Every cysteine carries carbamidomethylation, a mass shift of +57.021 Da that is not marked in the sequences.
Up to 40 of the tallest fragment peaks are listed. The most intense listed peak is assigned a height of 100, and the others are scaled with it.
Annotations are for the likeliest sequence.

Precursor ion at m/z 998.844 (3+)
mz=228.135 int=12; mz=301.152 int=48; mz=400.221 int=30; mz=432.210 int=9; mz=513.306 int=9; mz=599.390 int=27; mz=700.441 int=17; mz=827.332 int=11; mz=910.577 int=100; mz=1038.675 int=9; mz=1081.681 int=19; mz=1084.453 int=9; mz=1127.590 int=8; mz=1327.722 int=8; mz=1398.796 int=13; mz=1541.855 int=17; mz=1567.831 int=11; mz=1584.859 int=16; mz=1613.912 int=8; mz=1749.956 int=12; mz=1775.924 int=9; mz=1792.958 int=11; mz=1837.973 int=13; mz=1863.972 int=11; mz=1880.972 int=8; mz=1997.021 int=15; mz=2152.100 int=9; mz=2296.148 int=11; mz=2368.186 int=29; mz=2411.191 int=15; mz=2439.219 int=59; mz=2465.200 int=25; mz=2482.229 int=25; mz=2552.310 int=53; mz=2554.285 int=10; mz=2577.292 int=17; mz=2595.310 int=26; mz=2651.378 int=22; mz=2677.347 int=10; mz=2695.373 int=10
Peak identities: 228.135 [internal QV], 301.152 [b3], 400.221 [b4], 513.306 [b5], 599.390 [y5], 700.441 [y6], 910.577 [y8], 1081.681 [y9], 1398.796 [y12], 1567.831 [y13-NH3], 1584.859 [y13], 1775.924 [y15-NH3], 1792.958 [y15], 1863.972 [y16], 2296.148 [y20], 2411.191 [y21], 2465.200 [y22-NH3], 2482.229 [y22], 2577.292 [y23-H2O], 2595.310 [y23], 2677.347 [y24-NH3]
Candidate: TAQVLADTMAEAHAWAMDK[Carbamyl]PITPTLIR (strong, 85%)
Mods: carbamylation on K19
Elemental formula: C131H212N36O40S2
Monoisotopic mass: 2993.5103 Da
Matched intensity: 59%
Bonds covered: 13 of 26
Residues whose order the peaks leave open: T1-Q3, T8-E11, H13-A14, A16-D18, P20-I21, P23-R27

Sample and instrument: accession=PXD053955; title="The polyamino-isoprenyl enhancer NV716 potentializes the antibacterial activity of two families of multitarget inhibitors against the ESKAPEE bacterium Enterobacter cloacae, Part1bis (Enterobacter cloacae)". organism=Enterobacter cloacae. Sample conditions: strain: ATCC 23355; material: cell lysate; extract: streptavidin enrichment of click-labelled proteins. Proteins were cut into peptides with trypsin. MS/MS acquired on Q Exactive Plus. Fragment peaks have been charge-reduced to 1+ wherever their charge could be determined.